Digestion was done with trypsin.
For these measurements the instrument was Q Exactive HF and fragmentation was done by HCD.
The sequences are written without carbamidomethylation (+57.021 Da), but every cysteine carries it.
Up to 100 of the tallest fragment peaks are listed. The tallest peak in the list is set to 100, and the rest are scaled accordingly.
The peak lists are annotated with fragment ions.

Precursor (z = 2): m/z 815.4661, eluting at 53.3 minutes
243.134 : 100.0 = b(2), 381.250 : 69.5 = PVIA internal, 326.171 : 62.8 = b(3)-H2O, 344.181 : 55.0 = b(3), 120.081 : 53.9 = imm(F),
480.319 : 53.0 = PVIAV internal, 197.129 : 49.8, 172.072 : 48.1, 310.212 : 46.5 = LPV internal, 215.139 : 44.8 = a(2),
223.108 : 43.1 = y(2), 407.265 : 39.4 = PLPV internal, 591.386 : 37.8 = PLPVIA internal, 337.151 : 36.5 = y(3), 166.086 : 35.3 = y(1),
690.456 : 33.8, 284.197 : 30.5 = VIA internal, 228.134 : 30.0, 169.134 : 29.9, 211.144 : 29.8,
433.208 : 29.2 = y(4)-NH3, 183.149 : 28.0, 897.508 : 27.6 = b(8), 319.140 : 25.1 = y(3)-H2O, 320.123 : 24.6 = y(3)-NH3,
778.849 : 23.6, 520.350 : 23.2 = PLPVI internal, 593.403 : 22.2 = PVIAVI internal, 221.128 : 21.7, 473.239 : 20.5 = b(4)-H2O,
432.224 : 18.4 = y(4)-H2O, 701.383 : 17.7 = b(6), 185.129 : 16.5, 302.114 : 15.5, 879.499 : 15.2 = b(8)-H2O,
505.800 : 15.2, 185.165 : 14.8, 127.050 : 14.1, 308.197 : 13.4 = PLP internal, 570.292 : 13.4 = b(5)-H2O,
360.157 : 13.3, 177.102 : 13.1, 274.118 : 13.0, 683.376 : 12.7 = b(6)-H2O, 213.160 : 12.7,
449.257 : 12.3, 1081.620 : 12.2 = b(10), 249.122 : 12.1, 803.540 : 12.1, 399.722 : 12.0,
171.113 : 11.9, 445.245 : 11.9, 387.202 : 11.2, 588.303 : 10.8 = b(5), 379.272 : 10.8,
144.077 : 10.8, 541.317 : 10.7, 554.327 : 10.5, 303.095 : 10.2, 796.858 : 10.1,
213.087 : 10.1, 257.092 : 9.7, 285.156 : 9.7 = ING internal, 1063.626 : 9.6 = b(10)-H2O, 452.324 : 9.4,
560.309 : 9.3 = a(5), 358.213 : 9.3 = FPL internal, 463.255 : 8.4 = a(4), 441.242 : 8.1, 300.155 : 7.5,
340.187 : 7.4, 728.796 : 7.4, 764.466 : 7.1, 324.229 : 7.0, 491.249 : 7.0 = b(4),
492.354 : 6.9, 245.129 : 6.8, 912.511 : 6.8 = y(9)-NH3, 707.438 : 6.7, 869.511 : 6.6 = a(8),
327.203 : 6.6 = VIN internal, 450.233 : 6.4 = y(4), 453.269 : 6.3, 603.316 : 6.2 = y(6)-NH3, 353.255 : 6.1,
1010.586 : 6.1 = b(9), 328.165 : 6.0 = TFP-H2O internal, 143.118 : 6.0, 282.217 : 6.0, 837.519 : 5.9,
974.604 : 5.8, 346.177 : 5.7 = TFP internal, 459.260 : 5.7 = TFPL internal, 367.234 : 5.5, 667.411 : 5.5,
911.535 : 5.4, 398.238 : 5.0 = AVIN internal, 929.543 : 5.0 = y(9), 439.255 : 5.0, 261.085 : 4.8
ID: IETFPLPVIAVINGF - secure
Modifications: none
Formula: C80H124N16O20
Precursor mass error: -0.1 ppm
Explained intensity: 61%
Backbone bonds with an ion: 12 of 14
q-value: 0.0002
Termini: one end was not made by the enzyme